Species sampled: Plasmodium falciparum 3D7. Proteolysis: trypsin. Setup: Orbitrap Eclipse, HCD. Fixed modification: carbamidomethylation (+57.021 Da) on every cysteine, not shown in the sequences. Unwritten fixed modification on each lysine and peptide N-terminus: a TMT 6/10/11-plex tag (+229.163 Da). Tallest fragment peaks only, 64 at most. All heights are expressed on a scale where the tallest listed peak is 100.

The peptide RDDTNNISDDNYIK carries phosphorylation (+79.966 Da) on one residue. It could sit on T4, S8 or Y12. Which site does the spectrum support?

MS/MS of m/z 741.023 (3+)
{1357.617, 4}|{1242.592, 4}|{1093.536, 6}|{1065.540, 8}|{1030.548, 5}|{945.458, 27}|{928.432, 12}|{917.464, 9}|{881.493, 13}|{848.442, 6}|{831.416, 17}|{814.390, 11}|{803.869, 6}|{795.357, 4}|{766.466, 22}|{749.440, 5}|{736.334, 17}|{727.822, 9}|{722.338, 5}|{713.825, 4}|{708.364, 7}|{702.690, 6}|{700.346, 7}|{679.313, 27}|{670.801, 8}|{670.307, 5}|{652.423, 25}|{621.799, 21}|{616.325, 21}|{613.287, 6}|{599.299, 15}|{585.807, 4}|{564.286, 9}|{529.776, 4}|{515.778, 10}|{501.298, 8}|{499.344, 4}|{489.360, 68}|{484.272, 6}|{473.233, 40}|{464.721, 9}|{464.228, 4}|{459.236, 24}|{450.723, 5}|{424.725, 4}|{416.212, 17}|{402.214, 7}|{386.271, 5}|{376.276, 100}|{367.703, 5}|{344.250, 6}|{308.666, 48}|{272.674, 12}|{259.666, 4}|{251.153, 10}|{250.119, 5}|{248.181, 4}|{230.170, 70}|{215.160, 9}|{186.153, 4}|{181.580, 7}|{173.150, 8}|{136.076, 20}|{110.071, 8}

Evidence: b_6++ at 473.233, b_5 at 831.416 and b_6 at 945.458. Fits S8. Does not fit T4. S8 accounts for y_3 at 652.423, y_4 at 766.466 and y_5 at 881.493, which Y12 cannot do. The location is S8: RDDTNNIS(ph)DDNYIK.

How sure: confident, 99%
Explained peaks:
- immonium Y, 136.076
- whole tag, 230.170
- b_2++, 251.153
- b_3++, 308.666
- y_1, 376.276
- b_1, 386.271
- b_5++, 416.212
- b_6-H2O++, 464.228
- b_6-NH3++, 464.721
- b_6++, 473.233
- b_2-NH3, 484.272
- y_2, 489.360
- b_2, 501.298
- b_7++, 529.776
- b_8-H3PO4++, 564.286
- b_3-NH3, 599.299
- b_3, 616.325
- b_9-H3PO4++, 621.799
- y_3, 652.423
- b_10-H3PO4++, 679.313
- b_4-NH3, 700.346
- prec-H3PO4+++, 708.364
- b_11-H3PO4++, 736.334
- y_4-NH3, 749.440
- y_4, 766.466
- b_5-NH3, 814.390
- b_5, 831.416
- y_5, 881.493
- a_6, 917.464
- b_6-NH3, 928.432
- b_6, 945.458
- y_7-H3PO4, 1065.540
- b_9-H3PO4, 1242.592
- b_10-H3PO4, 1357.617